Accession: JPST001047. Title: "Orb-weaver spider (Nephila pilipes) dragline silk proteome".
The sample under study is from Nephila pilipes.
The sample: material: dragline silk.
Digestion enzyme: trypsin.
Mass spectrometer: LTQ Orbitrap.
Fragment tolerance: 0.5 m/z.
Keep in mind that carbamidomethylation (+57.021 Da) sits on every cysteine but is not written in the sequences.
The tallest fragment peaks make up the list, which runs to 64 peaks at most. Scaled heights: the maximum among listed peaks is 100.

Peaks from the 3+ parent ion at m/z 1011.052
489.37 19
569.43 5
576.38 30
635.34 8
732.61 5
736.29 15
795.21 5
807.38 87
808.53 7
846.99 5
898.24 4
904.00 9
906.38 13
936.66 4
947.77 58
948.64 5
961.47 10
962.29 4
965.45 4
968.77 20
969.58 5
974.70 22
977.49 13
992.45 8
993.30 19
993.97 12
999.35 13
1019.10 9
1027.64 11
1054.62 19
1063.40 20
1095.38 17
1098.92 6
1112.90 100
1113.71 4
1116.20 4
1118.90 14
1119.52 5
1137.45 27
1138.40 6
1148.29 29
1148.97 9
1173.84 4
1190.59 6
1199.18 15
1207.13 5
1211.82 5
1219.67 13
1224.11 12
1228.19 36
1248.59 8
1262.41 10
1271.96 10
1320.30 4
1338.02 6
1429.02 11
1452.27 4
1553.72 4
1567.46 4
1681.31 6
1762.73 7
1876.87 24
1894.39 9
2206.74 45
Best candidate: QCSCVCSGGNN[+0.9840]GGGGNNNVCAVACSPGCR
Assignment confidence: moderate, 70%
Alternatives: QCSCVCSGGNNGGGGN[+0.9840]NNVCAVACSPGCR, very weak, 15%
The site of the modification is ambiguous.
Protein: Spider silk-constituting element SpiCE-NMa2A1 (SpiCE-NMa2A1, A0A8X6UPN3)
Position in protein: 86-114
Taxon: Nephila pilipes
Labelled peaks (first sequence): y4 at 489.37 | y10++ at 569.43 | y5 at 576.38 | b5 at 635.34 | y6 at 736.29 | b6 at 795.21 | y7 at 807.38 | y7 isotope at 808.53 | y16++ at 846.99 | b18++ at 898.24 | y18++ at 904.00 | y8 at 906.38 | b19++ at 947.77 | y19++ at 961.47 | y9 at 977.49 | b21-H2O++ at 1054.62 | b21++ at 1063.40 | b22++ at 1112.90 | y23++ at 1118.90 | y10 at 1137.45 | y10 isotope at 1138.40 | b23++ at 1148.29 | y24++ at 1199.18 | b24-H2O++ or y11-NH3 at 1219.67 | b24++ at 1228.19 | y25++ at 1248.59 | b25++ at 1271.96 | b28++ at 1429.02 | y28++ at 1452.27 | b16 at 1567.46 | b19-H2O at 1876.87 | b22-H2O at 2206.74